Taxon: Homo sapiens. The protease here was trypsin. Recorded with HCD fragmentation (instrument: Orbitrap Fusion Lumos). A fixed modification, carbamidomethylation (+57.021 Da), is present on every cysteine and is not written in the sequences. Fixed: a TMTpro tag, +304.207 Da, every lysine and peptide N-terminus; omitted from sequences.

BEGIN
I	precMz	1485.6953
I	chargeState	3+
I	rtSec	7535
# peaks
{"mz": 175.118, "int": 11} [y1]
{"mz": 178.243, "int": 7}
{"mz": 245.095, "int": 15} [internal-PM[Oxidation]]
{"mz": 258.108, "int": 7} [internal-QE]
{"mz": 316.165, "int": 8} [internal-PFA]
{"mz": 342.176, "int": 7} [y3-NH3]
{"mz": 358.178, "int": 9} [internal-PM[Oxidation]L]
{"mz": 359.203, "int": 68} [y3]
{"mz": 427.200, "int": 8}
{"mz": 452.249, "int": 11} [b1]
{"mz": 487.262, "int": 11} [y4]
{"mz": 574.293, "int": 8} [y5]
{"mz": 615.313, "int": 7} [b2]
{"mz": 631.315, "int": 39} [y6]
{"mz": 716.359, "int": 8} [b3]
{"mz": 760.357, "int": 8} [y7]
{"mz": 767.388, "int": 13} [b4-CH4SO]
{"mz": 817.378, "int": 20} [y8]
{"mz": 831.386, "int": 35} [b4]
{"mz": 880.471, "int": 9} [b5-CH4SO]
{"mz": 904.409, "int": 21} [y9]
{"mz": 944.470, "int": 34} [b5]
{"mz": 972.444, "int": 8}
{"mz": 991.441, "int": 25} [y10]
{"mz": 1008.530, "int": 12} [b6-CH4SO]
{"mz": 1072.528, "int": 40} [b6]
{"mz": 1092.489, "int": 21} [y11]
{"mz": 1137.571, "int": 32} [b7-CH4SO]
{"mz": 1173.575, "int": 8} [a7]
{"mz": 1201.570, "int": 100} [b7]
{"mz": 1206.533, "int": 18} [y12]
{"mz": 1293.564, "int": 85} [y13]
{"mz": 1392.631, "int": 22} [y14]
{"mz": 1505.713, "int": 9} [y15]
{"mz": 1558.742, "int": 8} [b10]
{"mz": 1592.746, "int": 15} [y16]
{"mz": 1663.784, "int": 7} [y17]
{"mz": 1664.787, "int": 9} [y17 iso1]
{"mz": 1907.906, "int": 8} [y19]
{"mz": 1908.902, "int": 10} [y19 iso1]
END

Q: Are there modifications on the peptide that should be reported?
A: Yes. On the peptide: oxidation on M1 and oxidation on M9.

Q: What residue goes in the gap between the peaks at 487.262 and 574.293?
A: Taking the difference yields 87.031, in agreement with serine (S), residue mass 87.032.

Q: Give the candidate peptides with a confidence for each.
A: M[Oxidation]YTDIQEPM[Oxidation]LSAAQEQFGGNPFASLVSNTSSGEGSQPSR (confidence 99%)

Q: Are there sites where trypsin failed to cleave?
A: No, none.

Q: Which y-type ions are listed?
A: y1, y3, y4, y5, y6, y7, y8, y9, y10, y11, y12, y13, y14, y15, y16, y17 and y19.